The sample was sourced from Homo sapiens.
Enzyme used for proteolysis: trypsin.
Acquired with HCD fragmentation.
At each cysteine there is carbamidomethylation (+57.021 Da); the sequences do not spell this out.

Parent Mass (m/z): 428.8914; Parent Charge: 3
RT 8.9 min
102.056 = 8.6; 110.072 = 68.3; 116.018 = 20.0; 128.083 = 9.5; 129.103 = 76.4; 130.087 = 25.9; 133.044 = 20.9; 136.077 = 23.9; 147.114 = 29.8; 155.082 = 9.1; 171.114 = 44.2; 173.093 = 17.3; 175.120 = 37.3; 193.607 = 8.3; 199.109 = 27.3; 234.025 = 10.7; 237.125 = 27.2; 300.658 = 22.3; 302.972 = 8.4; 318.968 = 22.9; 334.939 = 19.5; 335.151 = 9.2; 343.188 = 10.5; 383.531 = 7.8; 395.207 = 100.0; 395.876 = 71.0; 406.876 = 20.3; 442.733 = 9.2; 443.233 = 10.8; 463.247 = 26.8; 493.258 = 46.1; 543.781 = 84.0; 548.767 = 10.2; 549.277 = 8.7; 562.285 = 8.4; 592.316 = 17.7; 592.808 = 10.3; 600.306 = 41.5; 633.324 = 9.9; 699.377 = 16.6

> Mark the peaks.
immonium H 110.072, immonium C(cam) 133.044, a2 171.114, y1 175.120, b2 199.109, y4²⁺ 300.658, y2 335.151, y10³⁺ 395.207, y7²⁺ 442.733, y3 463.247, y8²⁺ 493.258, y9²⁺ 543.781, y4 600.306, y5 699.377

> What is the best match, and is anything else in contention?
{"TPTTNAVHKCR": "99%"}